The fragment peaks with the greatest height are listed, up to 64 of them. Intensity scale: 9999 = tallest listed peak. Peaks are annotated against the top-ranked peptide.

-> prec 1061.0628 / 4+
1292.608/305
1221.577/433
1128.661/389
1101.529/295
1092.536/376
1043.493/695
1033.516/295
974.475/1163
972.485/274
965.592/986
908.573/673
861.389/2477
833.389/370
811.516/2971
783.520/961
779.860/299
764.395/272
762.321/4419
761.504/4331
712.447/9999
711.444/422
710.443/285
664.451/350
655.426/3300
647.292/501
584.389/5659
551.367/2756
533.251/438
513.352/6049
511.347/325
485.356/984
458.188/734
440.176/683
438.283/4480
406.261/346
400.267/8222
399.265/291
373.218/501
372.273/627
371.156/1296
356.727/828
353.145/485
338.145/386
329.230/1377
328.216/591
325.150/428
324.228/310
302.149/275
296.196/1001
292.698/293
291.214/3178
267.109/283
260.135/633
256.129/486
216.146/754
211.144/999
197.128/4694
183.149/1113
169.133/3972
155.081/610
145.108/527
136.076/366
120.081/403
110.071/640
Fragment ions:
- imm. H, 110.071
- imm. F, 120.081
- imm. Y, 136.076
- tag ion, 145.108
- internal PG, 155.081
- internal VP-CO, 169.133
- internal PI-CO, 183.149
- internal VP, 197.128
- internal PI, 211.144
- b1, 216.146
- internal PGT, 256.129
- internal HE, 267.109
- y1, 291.214
- internal VPV, 296.196
- internal GFP, 302.149
- internal PII, 324.228
- b2, 329.230
- internal HEA, 338.145
- internal PGTD, 371.156
- a3, 372.273
- b3, 400.267
- y2, 438.283
- internal PGTDS, 458.188
- a4, 485.356
- b4, 513.352
- y3, 551.367
- b5, 584.389
- b6, 655.426
- y4, 664.451
- b7, 712.447
- y5, 761.504
- a8, 783.520
- b8, 811.516
- b9, 908.573
- y7, 965.592
- y8, 1128.661
First choice: (itraq4)-AIAIAAGVPVVPGTDSPISSLHEAHEFSNTYGFPIIFK(itraq4)
Estimated confidence: good
Runners-up: nothing close
Mods: an iTRAQ 4-plex tag on the N-terminus and an iTRAQ 4-plex tag on K38
Molecular formula: C192[13C]6H302N46[15N]2O55
Organism: Mus musculus
Observed mass: 4240.222 Da

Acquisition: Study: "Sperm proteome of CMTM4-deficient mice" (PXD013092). Sample organism: Mus musculus. Sample conditions: material: sperm; itraq mix: Cmtm4 knockout and wild type. Proteins were subjected to digestion with trypsin. The instrument was Q Exactive.